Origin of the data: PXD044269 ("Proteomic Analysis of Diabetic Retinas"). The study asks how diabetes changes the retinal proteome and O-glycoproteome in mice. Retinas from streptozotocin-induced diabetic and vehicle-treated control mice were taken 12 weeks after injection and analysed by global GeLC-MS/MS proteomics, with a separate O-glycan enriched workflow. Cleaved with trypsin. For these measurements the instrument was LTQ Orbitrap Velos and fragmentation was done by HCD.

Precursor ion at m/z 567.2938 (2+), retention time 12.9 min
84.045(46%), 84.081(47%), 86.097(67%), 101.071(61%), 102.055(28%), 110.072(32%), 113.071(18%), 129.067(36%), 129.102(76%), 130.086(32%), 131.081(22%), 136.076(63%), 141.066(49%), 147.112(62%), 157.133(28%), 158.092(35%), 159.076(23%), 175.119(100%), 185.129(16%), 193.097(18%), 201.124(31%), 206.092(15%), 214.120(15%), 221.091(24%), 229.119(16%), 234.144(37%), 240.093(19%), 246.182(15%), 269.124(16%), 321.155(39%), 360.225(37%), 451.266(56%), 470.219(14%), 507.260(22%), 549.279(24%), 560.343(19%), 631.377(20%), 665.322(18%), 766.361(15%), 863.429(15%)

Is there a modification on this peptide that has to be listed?
None.

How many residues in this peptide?
11 amino acid residues.

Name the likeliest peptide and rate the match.
1. GTQSEATVNVK (prob. 0.99)

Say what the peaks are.
immonium E-18 84.045; immonium K-17 84.081; immonium Q 101.071; immonium E 102.055; y1-18 129.102; y1-17 130.086; a2 131.081; b2-18 141.066; y1 147.112; b2 159.076; y2 246.182; b3-18 269.124; y3 360.225; y5 560.343; y6 631.377

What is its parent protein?
Neural cell adhesion molecule 1 (Ncam1, P13595), residues 103 to 113.

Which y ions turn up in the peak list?
y1, y2, y3, y5 and y6.

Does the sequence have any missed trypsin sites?
No.